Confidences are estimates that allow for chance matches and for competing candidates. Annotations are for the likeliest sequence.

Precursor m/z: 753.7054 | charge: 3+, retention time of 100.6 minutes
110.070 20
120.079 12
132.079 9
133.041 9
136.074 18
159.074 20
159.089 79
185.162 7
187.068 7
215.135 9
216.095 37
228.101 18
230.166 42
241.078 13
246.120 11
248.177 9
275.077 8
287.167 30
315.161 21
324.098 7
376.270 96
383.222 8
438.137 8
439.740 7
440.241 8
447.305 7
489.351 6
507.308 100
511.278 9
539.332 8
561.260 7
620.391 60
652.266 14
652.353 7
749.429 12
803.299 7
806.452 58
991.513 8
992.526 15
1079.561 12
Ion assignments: 133.041 [immonium C(cam)] | 136.074 [immonium Y] | 159.074 [b2] | 159.089 [immonium W] | 187.068 [int(GE)] | 215.135 [int(LT)] | 216.095 [b3] | 230.166 [intact tag] | 275.077 [int(C[+57.0215]N)] | 287.167 [a4] | 315.161 [b4] | 324.098 [int(YC[+57.0215])] | 376.270 [y1] | 438.137 [int(YC[+57.0215]N)] | 507.308 [y2] | 511.278 [b6-18] | 620.391 [y3] | 749.429 [y4] | 806.452 [y5] | 992.526 [y6] | 1079.561 [y7]
Plausible peptides:
- TGGVLTYC[+57.0215]NLTSWGELMK[+229.1629]: 99%
Elemental formula: C97[13C]4H160N23[15N]O30S2
Calculated monoisotopic mass: 2258.1278 Da
Matched intensity: 78%
Bond coverage: 10 of 17
Source protein: Guanidinoacetate N-methyltransferase (Gamt, O35969)
Protein positions: 162-179
Organism: Mus musculus
Precursor neutral mass: 2258.094 Da
Stretches of unproven order: T1-G2, L5-T11

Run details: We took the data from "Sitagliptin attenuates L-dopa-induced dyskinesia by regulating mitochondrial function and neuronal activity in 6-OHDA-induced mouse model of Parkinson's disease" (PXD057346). The sample was taken from Mus musculus. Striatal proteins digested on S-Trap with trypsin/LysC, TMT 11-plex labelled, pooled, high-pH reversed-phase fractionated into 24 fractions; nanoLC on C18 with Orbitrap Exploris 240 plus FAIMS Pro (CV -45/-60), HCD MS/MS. The sample: run type: fraction series; material: striatum; mixed conditions: vehicle + L-dopa and sitagliptin + L-dopa; fraction: fraction 09. Digestion protease: trypsin. How were the spectra acquired? On Orbitrap Exploris 240, using HCD.